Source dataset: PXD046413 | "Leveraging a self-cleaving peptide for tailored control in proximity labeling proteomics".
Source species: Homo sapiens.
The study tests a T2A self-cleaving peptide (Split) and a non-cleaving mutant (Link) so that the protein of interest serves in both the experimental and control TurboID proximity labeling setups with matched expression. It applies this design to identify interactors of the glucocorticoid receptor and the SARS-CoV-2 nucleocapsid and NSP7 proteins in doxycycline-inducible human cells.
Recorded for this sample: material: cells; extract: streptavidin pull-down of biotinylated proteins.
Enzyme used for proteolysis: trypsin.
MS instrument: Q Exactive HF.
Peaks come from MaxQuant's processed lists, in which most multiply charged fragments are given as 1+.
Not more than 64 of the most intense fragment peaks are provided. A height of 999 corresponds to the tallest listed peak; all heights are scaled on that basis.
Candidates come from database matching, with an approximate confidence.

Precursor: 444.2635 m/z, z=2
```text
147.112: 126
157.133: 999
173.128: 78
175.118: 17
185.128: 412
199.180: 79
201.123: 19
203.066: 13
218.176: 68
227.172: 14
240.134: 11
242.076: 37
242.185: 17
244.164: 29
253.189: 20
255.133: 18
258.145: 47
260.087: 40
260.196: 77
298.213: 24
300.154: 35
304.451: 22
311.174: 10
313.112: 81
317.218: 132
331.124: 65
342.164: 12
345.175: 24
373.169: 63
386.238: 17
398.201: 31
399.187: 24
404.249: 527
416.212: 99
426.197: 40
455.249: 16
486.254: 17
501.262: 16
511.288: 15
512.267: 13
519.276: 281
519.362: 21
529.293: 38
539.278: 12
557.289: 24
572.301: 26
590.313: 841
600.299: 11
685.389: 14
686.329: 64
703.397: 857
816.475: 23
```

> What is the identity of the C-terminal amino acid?
The residue is lysine (K).

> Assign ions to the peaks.
147.112,y1
157.133,a2
185.128,b2
203.066,int(DS)
240.134,int(SGL-H2O)
242.076,int(DSG-H2O)
242.185,y2-H2O
258.145,int(SGL)
260.087,int(DSG)
260.196,y2
298.213,b3
300.154,int(IAD)
317.218,y3
331.124,int(ADSG)
373.169,int(DSGL)
386.238,y4-H2O
404.249,y4
501.262,y5-H2O
519.276,y5
572.301,y6-H2O
590.313,y6
685.389,y7-H2O
703.397,y7
816.475,y8

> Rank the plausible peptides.
  ALIADSGLK [99%]

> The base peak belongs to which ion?
Identity of m/z 157.133: a2 - the first 2 residues (AL), charge 1+, minus CO.

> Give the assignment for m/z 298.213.
The ion observed at m/z 298.213 is b3. It represents the first 3 residues (ALI), charge 1+.

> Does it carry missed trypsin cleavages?
It has none.